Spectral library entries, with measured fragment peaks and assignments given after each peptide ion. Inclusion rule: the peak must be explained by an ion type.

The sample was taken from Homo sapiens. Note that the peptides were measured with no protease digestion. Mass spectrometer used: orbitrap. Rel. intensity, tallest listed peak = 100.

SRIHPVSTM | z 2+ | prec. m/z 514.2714
72.082 / 2.5% "V immonium" | 74.061 / 1.7% "T immonium" | 86.097 / 5.1% "L/I immonium" | 104.053 / 3.4% "M immonium" | 110.072 / 3.0% "H immonium" | 150.059 / 10.3% "y1" | 161.092 / 2.9% "internal ST-CO" | 169.134 / 10.1% "internal PV-CO" |
189.087 / 8.6% "internal ST" | 197.129 / 5.1% "internal PV" | 244.141 / 1.4% "b2" | 247.645 / 2.9% "b4²⁺" | 251.106 / 8.7% "y2" | 266.150 / 1.6% "internal PVS-H2O" | 284.161 / 6.6% "internal PVS" | 320.128 / 3.2% "y3-H2O" |
338.138 / 3.7% "y3" | 385.209 / 2.2% "internal PVST" | 466.289 / 6.7% "a4" | 477.257 / 1.1% "b4-NH3" | 494.284 / 69.7% "b4" | 534.259 / 6.7% "y5" | 591.336 / 15.5% "b5" | 662.410 / 100.0% "a6" |
690.405 / 50.7% "b6" | 759.426 / 29.1% "b7-H2O" | 777.436 / 24.9% "b7" | 860.472 / 5.2% "b8-H2O" | 878.481 / 1.2% "b8"
Certainty: 99%